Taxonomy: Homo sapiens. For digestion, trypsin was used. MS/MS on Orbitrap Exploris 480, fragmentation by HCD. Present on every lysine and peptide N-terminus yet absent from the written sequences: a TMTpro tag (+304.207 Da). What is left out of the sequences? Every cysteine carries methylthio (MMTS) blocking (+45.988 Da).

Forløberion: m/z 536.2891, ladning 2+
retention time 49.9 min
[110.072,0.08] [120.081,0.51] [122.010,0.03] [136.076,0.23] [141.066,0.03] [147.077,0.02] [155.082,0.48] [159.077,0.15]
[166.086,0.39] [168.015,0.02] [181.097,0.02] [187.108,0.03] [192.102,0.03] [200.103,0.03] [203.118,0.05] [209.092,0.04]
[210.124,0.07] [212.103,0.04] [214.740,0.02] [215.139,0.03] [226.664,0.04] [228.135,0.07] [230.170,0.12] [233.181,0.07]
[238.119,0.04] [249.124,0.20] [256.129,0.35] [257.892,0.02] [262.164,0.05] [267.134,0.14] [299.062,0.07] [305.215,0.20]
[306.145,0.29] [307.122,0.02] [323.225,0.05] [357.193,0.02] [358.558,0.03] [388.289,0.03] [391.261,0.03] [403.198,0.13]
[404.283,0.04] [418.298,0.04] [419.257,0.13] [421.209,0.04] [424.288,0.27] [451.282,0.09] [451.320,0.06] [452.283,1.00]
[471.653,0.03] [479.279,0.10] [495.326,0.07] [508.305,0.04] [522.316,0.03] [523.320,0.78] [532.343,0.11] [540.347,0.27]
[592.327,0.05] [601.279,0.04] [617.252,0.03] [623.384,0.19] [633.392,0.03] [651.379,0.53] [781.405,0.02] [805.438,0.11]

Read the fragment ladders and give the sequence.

The 2+ precursor at m/z 536.2891 corresponds to a neutral mass of 1070.564 Da.

y series, C-terminal end first, starting from the mass of water plus a proton (19.018):
y1 166.086: +147.068 = F
y2 267.134: +101.048 = T
y4 421.209: +154.075 = a gap, perhaps G + P
MH+ minus the last y ion: 650.36 = a gap that this step does not resolve

b ladder as read from the N-terminus, with a proton (1.007) as the base:
b1 452.283: +451.276 = F with the terminal +304.21
b2 523.320: +71.037 = A
b3 651.379: +128.059 = Q

Partial sequence: FAQ<gap 154.075>TF.

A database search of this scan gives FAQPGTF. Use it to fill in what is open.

154.075 = PG (calculated 154.074)
Total: 1070.572 Da calculated, 1070.564 Da from the precursor.

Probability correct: 95%
Explained peaks: 120.081 immonium F, 141.066 internal GT-H2O, 155.082 internal PG, 159.077 internal GT, 166.086 y1, 200.103 internal AQ, 238.119 internal PGT-H2O, 249.124 y2-H2O, 256.129 internal PGT, 267.134 y2, 305.215 tag ion, 306.145 y3-H2O, 403.198 y4-H2O, 421.209 y4, 424.288 a1, 452.283 b1, 495.326 a2, 523.320 b2, 623.384 a3, 651.379 b3